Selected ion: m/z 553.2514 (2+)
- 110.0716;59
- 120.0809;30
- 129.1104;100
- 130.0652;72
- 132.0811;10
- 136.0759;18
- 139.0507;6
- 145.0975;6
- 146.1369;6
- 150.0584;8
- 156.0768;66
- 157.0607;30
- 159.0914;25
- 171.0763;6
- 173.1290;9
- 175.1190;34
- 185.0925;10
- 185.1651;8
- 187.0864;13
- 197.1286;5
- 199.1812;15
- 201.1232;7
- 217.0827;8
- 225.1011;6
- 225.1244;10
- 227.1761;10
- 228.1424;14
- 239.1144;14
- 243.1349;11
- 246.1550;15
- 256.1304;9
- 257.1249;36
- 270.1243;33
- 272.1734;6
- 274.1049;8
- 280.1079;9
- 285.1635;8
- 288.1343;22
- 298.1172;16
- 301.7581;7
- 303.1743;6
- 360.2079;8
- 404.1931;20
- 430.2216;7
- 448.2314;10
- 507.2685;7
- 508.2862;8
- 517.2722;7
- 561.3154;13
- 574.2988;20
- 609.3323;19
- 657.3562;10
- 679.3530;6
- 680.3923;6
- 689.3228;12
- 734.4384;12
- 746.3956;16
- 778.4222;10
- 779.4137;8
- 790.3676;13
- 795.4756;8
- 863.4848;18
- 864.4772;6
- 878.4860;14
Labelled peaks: 156.0768 [y1 +H]; 257.1249 [y2 +T]; 404.1931 [y3 +F]; 517.2722 [y4 +L]; 574.2988 [y5 +G]; 689.3228 [y6 +D]; 790.3676 [y7 +T]; 239.1144 [y2-H2O]; 298.1172 [b2-H2O]; 288.1343 [a2]; 274.1049 [internal-TDG]; 110.0716 [Imm-H]; 120.0809 [Imm-F]; 159.0914 [Imm-W]
Proposed sequence: EWTDGLFTH (prob. 99%)
PTMs: none; Elemental formula: C51H68N12O16; Precursor error: +0.6 ppm; Matched intensity: 33%; Backbone bonds with an ion: 7 of 8; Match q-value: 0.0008; Protein match: Cytoplasmic dynein 1 heavy chain 1 (DYNC1H1, Q14204); Residues: 2274-2282

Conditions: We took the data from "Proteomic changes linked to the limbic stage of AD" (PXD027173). The sample under study is from Homo sapiens. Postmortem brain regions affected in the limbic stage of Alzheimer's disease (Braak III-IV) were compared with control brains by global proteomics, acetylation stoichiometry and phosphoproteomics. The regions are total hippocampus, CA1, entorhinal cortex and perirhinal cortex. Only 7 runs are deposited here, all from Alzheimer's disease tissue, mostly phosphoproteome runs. Recorded for this sample: material: brain tissue, entorhinal cortex; clinical group: Alzheimer's disease (Braak stage III-IV); extract: NAS-d3 chemical acetylation, unenriched peptides (global proteome and acetylome). enzyme=trypsin. Mass spectrometer Q Exactive HF, fragmentation HCD.